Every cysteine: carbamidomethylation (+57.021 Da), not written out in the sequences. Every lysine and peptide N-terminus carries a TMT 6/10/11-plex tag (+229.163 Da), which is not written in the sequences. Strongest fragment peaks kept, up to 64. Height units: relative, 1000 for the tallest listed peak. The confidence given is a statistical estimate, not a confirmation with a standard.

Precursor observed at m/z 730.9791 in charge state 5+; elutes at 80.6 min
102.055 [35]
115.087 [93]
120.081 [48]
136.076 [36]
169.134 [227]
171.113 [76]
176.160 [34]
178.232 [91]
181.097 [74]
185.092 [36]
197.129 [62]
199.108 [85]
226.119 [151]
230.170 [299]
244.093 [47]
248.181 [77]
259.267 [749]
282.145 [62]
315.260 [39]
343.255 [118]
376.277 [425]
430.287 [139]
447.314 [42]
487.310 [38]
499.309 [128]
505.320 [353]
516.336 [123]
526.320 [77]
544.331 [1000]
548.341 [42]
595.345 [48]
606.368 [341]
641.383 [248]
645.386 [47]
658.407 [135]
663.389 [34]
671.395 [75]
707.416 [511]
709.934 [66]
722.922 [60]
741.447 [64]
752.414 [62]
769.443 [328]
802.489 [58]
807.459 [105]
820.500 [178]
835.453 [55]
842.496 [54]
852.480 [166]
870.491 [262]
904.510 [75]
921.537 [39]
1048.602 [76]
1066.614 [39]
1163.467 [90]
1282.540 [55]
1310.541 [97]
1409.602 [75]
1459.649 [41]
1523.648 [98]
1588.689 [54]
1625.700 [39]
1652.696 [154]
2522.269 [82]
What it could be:
1) ISNPQTPVPTTSEM[+15.9949]NDRDFVNELLTTEK (confidence 90%)
Mods: oxidation on M14
Theoretical neutral mass: 3649.8551 Da
Bond coverage: 12 of 27
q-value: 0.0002
Observed mass: 3649.859 Da
Residues the ladder does not order: P7-V8, P9-L23
Ions assigned:
102.055: imm(E)
120.081: imm(F)
169.134: internal-PV-CO
171.113: internal-TP-CO
181.097: internal-TP-H2O
197.129: internal-PV
199.108: internal-TP
226.119: internal-PQ
230.170: intact tag
244.093: internal-NE
315.260: a1
343.255: b1
376.277: y1
430.287: b2
487.310: y2-H2O
505.320: y2
516.336: a3
526.320: b3-H2O
544.331: b3
606.368: y3
641.383: b4
707.416: y4
741.447: a5
752.414: b5-NH3
769.443: b5
802.489: y5-H2O
820.500: y5
842.496: a6
852.480: b6-H2O
870.491: b6
1048.602: b8-H2O
1066.614: b8

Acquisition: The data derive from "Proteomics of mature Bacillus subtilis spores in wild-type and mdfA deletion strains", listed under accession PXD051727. The sample material stems from Bacillus subtilis PY79. Spores lysed in 8 M urea, reduced with TCEP, alkylated with chloroacetamide, digested with LysC and trypsin, C18 desalted, TMT10plex labelled, high-pH reversed-phase fractionated into 8 fractions; nano-UPLC C18 with Orbitrap Fusion Lumos HCD data-dependent acquisition. Sample conditions: strain: PY79; material: mature spores; extract: high pH reversed-phase peptide fraction; fraction: 4. For digestion, trypsin was used.